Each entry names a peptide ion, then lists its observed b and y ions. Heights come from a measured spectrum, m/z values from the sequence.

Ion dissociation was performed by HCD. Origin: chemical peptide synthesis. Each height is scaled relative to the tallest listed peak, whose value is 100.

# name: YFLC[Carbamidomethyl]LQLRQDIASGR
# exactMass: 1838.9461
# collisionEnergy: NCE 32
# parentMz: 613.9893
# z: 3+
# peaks
175.1190;1 [y1],
232.1404;1 [y2],
311.1390;12 [b2],
319.1725;1 [y3],
390.2096;3 [y4],
424.2231;2 [b3],
451.7438;3 [y8²⁺],
503.2936;8 [y5],
508.2858;5 [y9²⁺],
572.3151;8 [y10²⁺],
618.3206;1 [y6],
628.8571;19 [y11²⁺],
708.8724;53 [y12²⁺],
746.3792;2 [y7],
765.4145;100 [y13²⁺],
838.9487;26 [y14²⁺],
1094.5815;1 [b8]

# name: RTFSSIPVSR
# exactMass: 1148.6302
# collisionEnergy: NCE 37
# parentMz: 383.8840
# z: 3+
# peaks
175.1190;63 [y1],
229.6397;19 [y4²⁺],
258.1561;7 [b2],
262.1510;23 [y2],
361.2194;35 [y3],
405.2245;8 [b3],
458.2722;100 [y4],
492.2565;9 [b4],
579.2885;40 [b5],
692.3726;1 [b6]

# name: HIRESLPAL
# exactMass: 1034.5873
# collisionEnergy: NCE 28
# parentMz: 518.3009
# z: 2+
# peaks
132.1019;9 [y1],
203.1390;4 [y2],
251.1503;6 [b2],
300.1918;63 [y3],
312.1666;3 [b5²⁺],
368.7086;23 [b6²⁺],
407.2514;1 [b3],
413.2758;1 [y4],
417.2350;54 [b7²⁺],
452.7536;71 [b8²⁺],
536.2939;2 [b4],
623.3260;6 [b5],
736.4100;100 [b6],
785.4516;12 [y7],
898.5356;8 [y8],
904.4999;16 [b8]

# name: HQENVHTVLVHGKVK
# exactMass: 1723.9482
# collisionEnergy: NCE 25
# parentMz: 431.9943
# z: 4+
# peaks
147.1128;15 [y1],
216.1525;2 [y4²⁺],
246.1812;8 [y2],
255.1088;2 [b4²⁺],
266.1248;12 [b2],
284.6819;27 [y5²⁺],
334.2161;2 [y6²⁺],
373.1725;22 [b6²⁺],
373.2328;15 [y10³⁺],
390.7581;6 [y7²⁺],
395.1674;4 [b3],
406.2557;5 [y11³⁺],
423.6963;20 [b7²⁺],
431.2976;50 [y4],
432.2266;100 [b11³⁺],
440.2924;9 [y8²⁺],
473.2305;32 [b8²⁺],
487.2842;8 [y13³⁺],
490.8162;30 [y9²⁺],
493.9320;15 [b13³⁺],
509.2103;27 [b4],
526.9548;22 [b14³⁺],
529.7725;72 [b9²⁺],
529.9704;5 [y14³⁺],
559.3456;17 [y10²⁺],
568.3566;26 [y5],
579.3067;27 [b10²⁺],
608.2787;34 [b5],
665.9013;2 [y12²⁺],
667.4250;7 [y6],
676.3469;2 [b12²⁺],
780.5090;7 [y7]

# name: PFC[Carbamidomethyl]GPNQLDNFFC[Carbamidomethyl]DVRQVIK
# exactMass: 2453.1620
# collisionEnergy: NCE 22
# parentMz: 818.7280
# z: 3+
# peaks
147.1128;18 [y1],
245.1284;61 [b2],
260.1969;9 [y2],
371.7503;13 [y6²⁺],
405.1591;58 [b3],
462.1806;16 [b4],
713.3690;20 [y11²⁺],
827.4245;19 [y13²⁺],
891.4538;11 [y14²⁺],
997.0016;39 [y16²⁺],
1025.5123;99 [y17²⁺],
1097.9935;16 [b18²⁺],
1105.5277;100 [y18²⁺],
1154.5355;9 [b19²⁺],
1179.0619;13 [y19²⁺]

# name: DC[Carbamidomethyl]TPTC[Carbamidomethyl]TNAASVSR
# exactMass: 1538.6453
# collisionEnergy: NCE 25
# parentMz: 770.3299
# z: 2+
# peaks
175.1190;2 [y1],
262.1510;8 [y2],
276.0649;17 [b2],
361.2194;3 [y3],
377.1125;15 [b3],
448.2514;10 [y4],
474.1653;1 [b4],
483.2271;1 [y9²⁺],
519.2885;7 [y5],
533.7509;2 [y10²⁺],
575.2130;2 [b5],
582.2773;100 [y11²⁺],
590.3256;5 [y6],
632.8011;40 [y12²⁺],
704.3686;7 [y7],
712.8165;1 [y13²⁺],
735.2437;1 [b6],
805.4163;11 [y8],
836.2913;1 [b7],
950.3342;1 [b8],
965.4469;12 [y9],
1021.3713;2 [b9],
1066.4946;7 [y10],
1092.4084;1 [b10],
1163.5474;86 [y11],
1179.4406;1 [b11],
1264.5950;12 [y12],
1278.5089;1 [b12]

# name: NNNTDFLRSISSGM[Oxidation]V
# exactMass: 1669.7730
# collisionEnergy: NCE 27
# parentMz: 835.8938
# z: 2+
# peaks
229.0931;66 [b2],
265.1216;62 [y2],
322.1431;46 [y3],
343.1360;21 [b3],
409.1751;38 [y4],
444.1837;23 [b4],
496.2072;72 [y5],
559.2107;10 [b5],
609.2913;13 [y6],
614.3055;4 [y11²⁺],
696.3232;5 [y7],
703.8366;16 [b13²⁺],
706.2791;5 [b6],
777.3543;25 [b14²⁺],
819.3632;8 [b7],
852.4244;54 [y8],
965.5084;32 [y9],
975.4643;31 [b8],
1062.4963;13 [b9],
1112.5769;37 [y10],
1175.5803;100 [b10],
1227.6038;43 [y11],
1262.6124;51 [b11],
1328.6515;33 [y12],
1349.6444;30 [b12],
1406.6659;27 [b13],
1442.6945;21 [y13]

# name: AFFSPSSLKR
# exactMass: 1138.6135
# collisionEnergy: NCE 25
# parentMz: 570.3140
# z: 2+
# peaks
175.1190;23 [y1],
219.1128;100 [b2],
344.2110;18 [y6²⁺],
366.1812;29 [b3],
387.7271;12 [y7²⁺],
453.2133;18 [b4],
461.2613;12 [y8²⁺],
503.3300;6 [y4],
590.3621;3 [y5],
687.4148;52 [y6],
774.4468;29 [y7],
921.5153;11 [y8]

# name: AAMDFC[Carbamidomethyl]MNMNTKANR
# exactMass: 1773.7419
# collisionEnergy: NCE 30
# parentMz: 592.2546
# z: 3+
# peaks
143.0815;25 [b2],
175.1190;11 [y1],
274.1220;4 [b3],
289.1619;6 [y2],
352.1959;1 [y6²⁺],
360.1990;18 [y3],
389.1489;6 [b4],
417.7162;3 [y7²⁺],
474.7376;11 [y8²⁺],
488.2939;9 [y4],
540.2579;28 [y9²⁺],
589.3416;8 [y5],
620.2732;68 [y10²⁺],
693.8074;66 [y11²⁺],
703.3846;21 [y6],
751.3209;100 [y12²⁺],
816.8411;43 [y13²⁺],
834.4250;14 [y7],
852.3597;7 [y14²⁺],
948.4680;29 [y8],
1079.5084;20 [y9],
1239.5391;7 [y10]

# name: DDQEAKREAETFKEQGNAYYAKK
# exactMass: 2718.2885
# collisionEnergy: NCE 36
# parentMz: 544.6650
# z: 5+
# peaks
147.1128;40 [y1],
173.6261;2 [y3²⁺],
231.0612;26 [b2],
255.1577;19 [y4²⁺],
275.2078;44 [y2],
336.6894;12 [y5²⁺],
346.2449;58 [y3],
359.1198;11 [b3],
372.2080;5 [y6²⁺],
422.2014;4 [b7²⁺],
429.2294;2 [y7²⁺],
457.7402;3 [y8²⁺],
482.9174;1 [y12³⁺],
486.7227;3 [b8²⁺],
488.1623;6 [b4],
509.3082;100 [y4],
559.1995;2 [b5],
559.6141;1 [y14³⁺],
559.9286;2 [b14³⁺],
583.2932;4 [y15³⁺],
586.2908;4 [y10²⁺],
602.6149;2 [b15³⁺],
621.6220;7 [b16³⁺],
637.2864;9 [b11²⁺],
659.6364;9 [b17³⁺],
683.3154;9 [b18³⁺],
710.8206;16 [b12²⁺],
723.8724;2 [y12²⁺],
743.4086;7 [y6],
774.3963;2 [y13²⁺],
774.8681;4 [b13²⁺],
839.3893;3 [b14²⁺],
843.3955;2 [b7],
857.4516;1 [y7],
903.4186;2 [b15²⁺],
914.4730;2 [y8],
931.9294;1 [b16²⁺],
988.9509;1 [b17²⁺],
1024.4694;2 [b18²⁺]

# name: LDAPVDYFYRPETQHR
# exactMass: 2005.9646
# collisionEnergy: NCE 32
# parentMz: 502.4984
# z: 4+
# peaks
175.1190;12 [y1],
229.1183;32 [b2],
271.1457;1 [y4²⁺],
300.1554;7 [b3],
384.1934;1 [y6²⁺],
397.2082;3 [b4],
411.8756;1 [y9³⁺],
440.2365;1 [y3],
462.2439;4 [y7²⁺],
466.2301;1 [y10³⁺],
496.2766;2 [b5],
541.2841;4 [y4],
543.7756;30 [y8²⁺],
569.9461;34 [y13³⁺],
593.6251;2 [y14³⁺],
611.3035;2 [b6],
617.3098;42 [y9²⁺],
670.3267;1 [y5],
698.8415;46 [y10²⁺],
756.3549;100 [y11²⁺],
767.3795;9 [y6],
774.3668;1 [b7],
805.8892;46 [y12²⁺],
854.4155;19 [y13²⁺]